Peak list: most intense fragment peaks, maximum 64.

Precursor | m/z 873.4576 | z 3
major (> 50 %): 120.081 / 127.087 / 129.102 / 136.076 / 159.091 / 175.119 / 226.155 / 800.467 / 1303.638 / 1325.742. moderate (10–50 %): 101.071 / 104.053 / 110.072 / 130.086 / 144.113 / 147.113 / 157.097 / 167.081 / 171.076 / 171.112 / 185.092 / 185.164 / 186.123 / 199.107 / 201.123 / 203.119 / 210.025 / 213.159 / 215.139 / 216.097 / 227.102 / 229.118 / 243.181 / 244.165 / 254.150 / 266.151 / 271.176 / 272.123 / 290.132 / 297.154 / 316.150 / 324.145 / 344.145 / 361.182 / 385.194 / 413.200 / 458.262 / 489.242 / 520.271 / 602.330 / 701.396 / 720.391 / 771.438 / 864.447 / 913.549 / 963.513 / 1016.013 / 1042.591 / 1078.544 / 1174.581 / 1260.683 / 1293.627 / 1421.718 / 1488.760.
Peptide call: KTEVFSTAVDSQPSVEIVVLQGER
How sure: very high
Calculated mass: 2617.3599 Da
Explained intensity: 32%
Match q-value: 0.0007
Fragment annotation: 175.119 (y1+), 361.182 (y3+), 489.242 (y4+), 602.330 (y5+), 701.396 (y6+), 800.467 (y7+), 913.549 (y8+), 1042.591 (y9+), 1325.742 (y12+), 458.262 (b4+), 864.447 (b8+), 963.513 (b9+), 1078.544 (b10+), 1293.627 (b12+), 316.150 (internal SVE), 101.071 (imm(Q)), 120.081 (imm(F))

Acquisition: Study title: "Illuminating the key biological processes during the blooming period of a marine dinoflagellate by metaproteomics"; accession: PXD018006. The sample was sourced from Prorocentrum donghaiense. Conditions of this sample: material: cells (field phytoplankton); setting: coastal sea, dinoflagellate bloom area; extract: tryptic peptides, high-pH reversed-phase fraction. The sample was digested using trypsin. Mass spectrometer Q Exactive HF, fragmentation HCD.